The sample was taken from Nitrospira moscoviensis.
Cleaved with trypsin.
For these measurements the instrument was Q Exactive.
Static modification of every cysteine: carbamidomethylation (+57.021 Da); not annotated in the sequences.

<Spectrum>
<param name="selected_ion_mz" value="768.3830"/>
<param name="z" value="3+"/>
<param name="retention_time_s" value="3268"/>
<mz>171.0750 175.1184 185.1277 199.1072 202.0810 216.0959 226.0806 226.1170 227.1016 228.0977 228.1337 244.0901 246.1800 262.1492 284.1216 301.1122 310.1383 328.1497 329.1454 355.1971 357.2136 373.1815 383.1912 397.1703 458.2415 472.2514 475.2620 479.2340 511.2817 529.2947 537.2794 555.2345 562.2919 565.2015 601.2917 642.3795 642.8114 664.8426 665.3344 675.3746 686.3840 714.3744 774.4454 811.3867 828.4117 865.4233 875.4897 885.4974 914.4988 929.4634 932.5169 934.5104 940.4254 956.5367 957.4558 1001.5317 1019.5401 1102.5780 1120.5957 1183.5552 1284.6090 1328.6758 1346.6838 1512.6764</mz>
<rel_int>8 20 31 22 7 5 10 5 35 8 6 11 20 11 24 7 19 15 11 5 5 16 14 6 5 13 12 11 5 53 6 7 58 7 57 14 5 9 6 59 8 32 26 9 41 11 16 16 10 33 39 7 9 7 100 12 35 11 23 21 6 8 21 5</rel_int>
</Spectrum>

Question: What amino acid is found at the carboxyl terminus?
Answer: R, arginine.

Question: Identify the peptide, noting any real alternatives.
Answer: RTDVEINEPETSGTVLSNVSR - confident

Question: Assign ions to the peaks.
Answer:
b8 957.46
y6 675.37
y5 562.29
b5 601.29
b7 828.41
y9 932.52
internal-EP 227.10
y10 1019.54
a8 929.46
b6 714.37
y7 774.45
y11 1120.60
internal-EP-CO 199.11
y13 1346.68
b10 1183.56
y1 175.12
internal-PET-H2O 310.14
y8 875.49
b3 373.18
internal-PET 328.15
b4 472.25
y4 475.26
y10-H2O 1001.53
y2 262.15
internal-NE 244.09
y11-H2O 1102.58
b8 2+ 479.23
y9-H2O 914.50
internal-NE-H2O 226.08
b8-NH3 940.43
b7-NH3 811.39
y13-H2O 2+ 664.84
a6 686.38
y13-H2O 1328.68
internal-SN 202.08
y13-NH3 2+ 665.33
internal-IN 228.13
b11 1284.61
b14-NH3 1512.68
internal-NE-CO 216.10
b11 2+ 642.81

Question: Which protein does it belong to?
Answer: IPT/TIG domain-containing protein (NITMOv2_2480, A0A0K2GD69), residues 448 to 468.

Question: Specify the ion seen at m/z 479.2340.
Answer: The peak at m/z 479.2340 comes from b8 2+, that is, the first 8 residues (RTDVEINE), charge 2+.

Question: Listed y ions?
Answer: y1, y2, y4, y5, y6, y7, y8, y9, y10, y11 and y13.